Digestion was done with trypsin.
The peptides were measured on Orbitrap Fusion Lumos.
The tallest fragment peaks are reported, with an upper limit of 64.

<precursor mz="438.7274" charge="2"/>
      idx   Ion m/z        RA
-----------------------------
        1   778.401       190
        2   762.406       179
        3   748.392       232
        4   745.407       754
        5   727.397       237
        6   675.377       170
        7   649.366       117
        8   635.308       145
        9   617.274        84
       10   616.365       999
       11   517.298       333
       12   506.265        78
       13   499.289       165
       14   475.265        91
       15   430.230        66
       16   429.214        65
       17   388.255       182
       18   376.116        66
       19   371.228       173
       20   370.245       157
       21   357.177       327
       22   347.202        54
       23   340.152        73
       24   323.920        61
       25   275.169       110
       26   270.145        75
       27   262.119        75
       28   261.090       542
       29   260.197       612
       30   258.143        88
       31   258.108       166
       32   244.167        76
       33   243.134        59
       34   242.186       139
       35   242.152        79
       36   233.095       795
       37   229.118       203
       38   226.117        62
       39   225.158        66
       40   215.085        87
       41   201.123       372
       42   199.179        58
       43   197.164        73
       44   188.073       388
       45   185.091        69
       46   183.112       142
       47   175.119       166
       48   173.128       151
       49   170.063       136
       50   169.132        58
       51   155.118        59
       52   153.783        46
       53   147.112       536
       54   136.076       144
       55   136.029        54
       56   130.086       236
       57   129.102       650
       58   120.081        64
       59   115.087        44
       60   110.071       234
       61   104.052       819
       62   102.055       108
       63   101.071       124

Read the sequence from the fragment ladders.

Precursor m/z 438.7274, charge 2+, neutral mass 875.440 Da.

Here is the y series, read from the C-terminus and starting from water plus a proton (19.018):
y1 147.112: +128.094 = K
y2 260.197: +113.085 = L/I
y3 388.255: +128.058 = Q
y4 517.298: +129.043 = E
y5 616.365: +99.067 = V
y6 745.407: +129.042 = E
Delta (MH+ - last y): 131.04 = M

matched_peptide = MEVEQLK; calculated_mass = 875.442 Da. Telling L from I takes more than these masses.

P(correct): 99%
Ion assignments: y1 = 147.112; y2 = 260.197; y3 = 388.255; y4 = 517.298; y5 = 616.365; y6 = 745.407; b2 = 261.090; y1-H2O = 129.102; y1-NH3 = 130.086; y2-H2O = 242.186; y3-H2O = 370.245; y3-NH3 = 371.228; y4-H2O = 499.289; y6-H2O = 727.397; a2 = 233.095; EV-CO internal = 201.123; EV internal = 229.118; EQ internal = 258.108; VEQ internal = 357.177; Imm-Q = 101.071; Imm-E = 102.055; Imm-M = 104.052